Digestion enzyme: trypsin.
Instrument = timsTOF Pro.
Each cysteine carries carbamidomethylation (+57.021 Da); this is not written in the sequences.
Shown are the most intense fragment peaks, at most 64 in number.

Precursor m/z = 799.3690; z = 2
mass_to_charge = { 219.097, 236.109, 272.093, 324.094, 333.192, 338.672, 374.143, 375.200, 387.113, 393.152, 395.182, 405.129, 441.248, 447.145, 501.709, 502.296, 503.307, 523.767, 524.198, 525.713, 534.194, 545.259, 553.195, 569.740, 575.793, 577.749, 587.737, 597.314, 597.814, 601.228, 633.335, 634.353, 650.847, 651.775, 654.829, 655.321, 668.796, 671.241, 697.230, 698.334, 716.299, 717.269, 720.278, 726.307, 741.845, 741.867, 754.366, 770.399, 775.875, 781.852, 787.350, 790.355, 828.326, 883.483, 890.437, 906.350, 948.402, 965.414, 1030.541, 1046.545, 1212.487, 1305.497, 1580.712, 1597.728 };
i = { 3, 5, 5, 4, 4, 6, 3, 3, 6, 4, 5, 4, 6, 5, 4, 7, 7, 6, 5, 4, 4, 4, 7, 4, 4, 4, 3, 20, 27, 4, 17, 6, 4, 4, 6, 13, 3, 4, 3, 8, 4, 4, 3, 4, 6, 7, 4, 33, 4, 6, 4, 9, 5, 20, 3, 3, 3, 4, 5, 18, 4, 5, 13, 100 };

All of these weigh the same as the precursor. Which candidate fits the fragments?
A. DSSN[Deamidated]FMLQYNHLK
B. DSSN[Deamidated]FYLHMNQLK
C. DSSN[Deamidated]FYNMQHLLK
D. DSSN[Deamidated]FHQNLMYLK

Which one? B, DSSN[Deamidated]FYLHMNQLK. Looking at matched b and y ions, we get 8 for A, 14 for B, 9 for C and 8 for D.

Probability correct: 0.99
Fragment annotation: {"1597.728": "precursor", "770.399": "y6", "597.814": "y9 2+ iso1", "883.483": "y7", "597.314": "y9 2+", "1046.545": "y8", "633.335": "y5", "790.355": "precursor-H2O 2+", "698.334": "y11 2+", "502.296": "y4", "523.767": "y8 2+", "654.829": "y10 2+", "387.113": "b4-H2O", "741.845": "y12 2+", "828.326": "b7", "534.194": "b5-H2O", "965.414": "b8", "726.307": "b12 2+", "405.129": "b4"}